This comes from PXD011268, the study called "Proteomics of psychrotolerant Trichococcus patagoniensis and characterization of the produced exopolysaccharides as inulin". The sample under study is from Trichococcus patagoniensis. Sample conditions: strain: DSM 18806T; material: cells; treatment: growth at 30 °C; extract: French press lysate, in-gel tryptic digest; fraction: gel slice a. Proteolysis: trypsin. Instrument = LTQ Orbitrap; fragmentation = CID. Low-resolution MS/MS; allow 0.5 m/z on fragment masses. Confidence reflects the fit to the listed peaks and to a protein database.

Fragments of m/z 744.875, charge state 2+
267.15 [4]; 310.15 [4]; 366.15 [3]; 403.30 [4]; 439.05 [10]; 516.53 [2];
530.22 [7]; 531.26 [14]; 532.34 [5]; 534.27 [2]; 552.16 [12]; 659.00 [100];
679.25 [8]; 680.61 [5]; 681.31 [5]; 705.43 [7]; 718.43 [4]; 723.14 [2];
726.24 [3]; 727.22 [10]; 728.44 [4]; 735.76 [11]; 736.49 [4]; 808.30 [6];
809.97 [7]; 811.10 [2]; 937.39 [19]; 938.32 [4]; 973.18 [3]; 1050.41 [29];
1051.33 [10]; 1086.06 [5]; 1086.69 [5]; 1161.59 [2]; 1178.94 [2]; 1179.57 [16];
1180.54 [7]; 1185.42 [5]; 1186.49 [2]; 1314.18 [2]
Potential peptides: {"TAHEIEEYLVER": "99%"}
Modified residues: none | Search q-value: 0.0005 | Taxon: Trichococcus patagoniensis | Residues the ladder does not order: T1-A2, E11-R12
Explained peaks: 310.15: b3, 403.30: y3, 439.05: b4, 534.27: b5-H2O, 552.16: b5, 659.00: y10 2+, 679.25: y5, 681.31: b6, 735.76: parent-H2O 2+, 808.30: y6, 937.39: y7, 938.32: y7 iso1, 973.18: b8, 1050.41: y8, 1051.33: y8 iso1, 1161.59: y9-H2O, 1179.57: y9, 1180.54: y9 iso1, 1185.42: b10, 1186.49: b10 iso1